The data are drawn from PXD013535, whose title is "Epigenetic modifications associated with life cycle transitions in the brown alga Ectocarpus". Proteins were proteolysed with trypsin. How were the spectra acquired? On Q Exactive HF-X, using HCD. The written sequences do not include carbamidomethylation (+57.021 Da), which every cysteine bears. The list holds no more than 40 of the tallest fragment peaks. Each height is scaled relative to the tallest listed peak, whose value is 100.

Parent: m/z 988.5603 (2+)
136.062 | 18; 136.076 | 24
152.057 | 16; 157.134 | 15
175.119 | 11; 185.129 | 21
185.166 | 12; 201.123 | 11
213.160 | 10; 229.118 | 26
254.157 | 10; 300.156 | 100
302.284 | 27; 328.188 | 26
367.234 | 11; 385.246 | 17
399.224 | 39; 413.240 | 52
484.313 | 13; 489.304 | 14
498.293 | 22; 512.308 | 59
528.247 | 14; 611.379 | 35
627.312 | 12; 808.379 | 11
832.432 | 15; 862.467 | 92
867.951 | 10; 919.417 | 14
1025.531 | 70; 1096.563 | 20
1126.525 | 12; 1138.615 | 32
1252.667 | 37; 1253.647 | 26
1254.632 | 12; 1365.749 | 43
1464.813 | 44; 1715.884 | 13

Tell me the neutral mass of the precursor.
A neutral mass of 1975.106 Da follows from (m/z − 1.00728) × 2.

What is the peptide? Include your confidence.
AIDLVVLNLYPFEATVAK
Confidence: 99%

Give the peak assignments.
136.076 -> imm Y | 157.134 -> a2 | 185.129 -> b2 | 185.166 -> int(LV-CO) | 201.123 -> y2-NH3 | 213.160 -> int(LV) | 229.118 -> int(ID) | 300.156 -> b3 | 328.188 -> int(DLV) | 385.246 -> a4 | 413.240 -> b4 | 484.313 -> a5 | 489.304 -> y5 | 512.308 -> b5 | 611.379 -> b6 | 862.467 -> y8 | 1025.531 -> y9 | 1138.615 -> y10 | 1252.667 -> y11 | 1365.749 -> y12 | 1464.813 -> y13

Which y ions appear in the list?
y5, y8, y9, y10, y11, y12 and y13.

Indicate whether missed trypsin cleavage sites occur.
None were missed.